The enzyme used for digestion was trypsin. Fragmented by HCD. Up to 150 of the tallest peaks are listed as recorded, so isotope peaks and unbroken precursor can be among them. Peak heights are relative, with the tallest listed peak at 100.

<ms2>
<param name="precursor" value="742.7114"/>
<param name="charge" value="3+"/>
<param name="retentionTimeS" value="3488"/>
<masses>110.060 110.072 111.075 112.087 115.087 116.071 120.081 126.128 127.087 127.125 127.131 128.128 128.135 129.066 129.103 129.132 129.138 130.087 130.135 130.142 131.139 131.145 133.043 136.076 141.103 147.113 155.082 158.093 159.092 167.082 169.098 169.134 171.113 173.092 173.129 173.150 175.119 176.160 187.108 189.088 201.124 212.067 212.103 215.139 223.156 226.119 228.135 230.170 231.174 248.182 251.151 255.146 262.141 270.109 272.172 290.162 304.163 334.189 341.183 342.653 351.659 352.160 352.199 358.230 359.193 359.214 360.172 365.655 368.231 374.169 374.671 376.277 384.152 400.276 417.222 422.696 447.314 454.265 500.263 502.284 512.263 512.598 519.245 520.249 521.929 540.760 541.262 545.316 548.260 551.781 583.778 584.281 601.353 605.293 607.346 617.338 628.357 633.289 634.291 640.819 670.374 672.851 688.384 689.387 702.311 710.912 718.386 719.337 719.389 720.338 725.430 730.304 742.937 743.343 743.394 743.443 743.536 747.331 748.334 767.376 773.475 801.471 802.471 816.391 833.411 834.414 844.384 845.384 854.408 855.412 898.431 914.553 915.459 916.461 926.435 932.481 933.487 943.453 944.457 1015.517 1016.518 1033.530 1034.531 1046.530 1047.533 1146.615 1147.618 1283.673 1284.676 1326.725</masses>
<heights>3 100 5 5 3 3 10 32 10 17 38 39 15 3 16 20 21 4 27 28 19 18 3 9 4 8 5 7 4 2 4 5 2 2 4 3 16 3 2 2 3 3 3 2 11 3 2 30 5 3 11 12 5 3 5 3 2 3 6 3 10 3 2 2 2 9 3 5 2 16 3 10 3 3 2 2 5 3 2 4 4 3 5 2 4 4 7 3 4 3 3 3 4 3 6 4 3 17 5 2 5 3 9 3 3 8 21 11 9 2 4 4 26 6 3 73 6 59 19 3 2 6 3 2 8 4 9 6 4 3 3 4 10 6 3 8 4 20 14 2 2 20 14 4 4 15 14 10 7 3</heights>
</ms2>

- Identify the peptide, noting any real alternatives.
  [TMT6plex]-EC[Carbamidomethyl]NNPVHLTVDTSLQGGR (99%)

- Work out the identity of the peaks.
  110.072 = imm H, 111.075 = imm H isotope, 112.087 = imm R-NH3, 126.128 = reporter, 127.125 = reporter, 127.131 = reporter, 128.128 = reporter, 128.135 = reporter, 129.132 = reporter, 129.138 = reporter, 130.135 = reporter, 130.142 = reporter, 131.139 = reporter, 131.145 = reporter, 133.043 = imm C(cam), 158.093 = y1-NH3+, 173.129 = int(TV-CO), 175.119 = y1+, 189.088 = int(TS), 201.124 = int(TV), 212.103 = int(NP), 215.139 = int(LT), 223.156 = int(HL-CO), 230.170 = whole tag, 231.174 = whole tag isotope, 251.151 = int(HL), 334.189 = int(PVH), 352.199 = int(HLT), 359.214 = b1+, 417.222 = y4+, 519.245 = b2+, 520.249 = b2+ isotope, 540.760 = b7++, 605.293 = a3+, 617.338 = y6+, 633.289 = b3+, 634.291 = b3+ isotope, 718.386 = y7+, 719.337 = a4+, 719.389 = y7+ isotope, 720.338 = a4+ isotope, 730.304 = b4-NH3+, 747.331 = b4+, 748.334 = b4+ isotope, 816.391 = y8-NH3+, 833.411 = y8+, 834.414 = y8+ isotope, 844.384 = b5+, 845.384 = b5+ isotope, 915.459 = y9-NH3+, 916.461 = y9-NH3+ isotope, 926.435 = b6-NH3+, 932.481 = y9+, 933.487 = y9+ isotope, 943.453 = b6+, 944.457 = b6+ isotope, 1015.517 = y10-H2O+, 1016.518 = y10-H2O+ isotope, 1033.530 = y10+, 1034.531 = y10+ isotope, 1146.615 = y11+, 1147.618 = y11+ isotope, 1283.673 = y12+, 1284.676 = y12+ isotope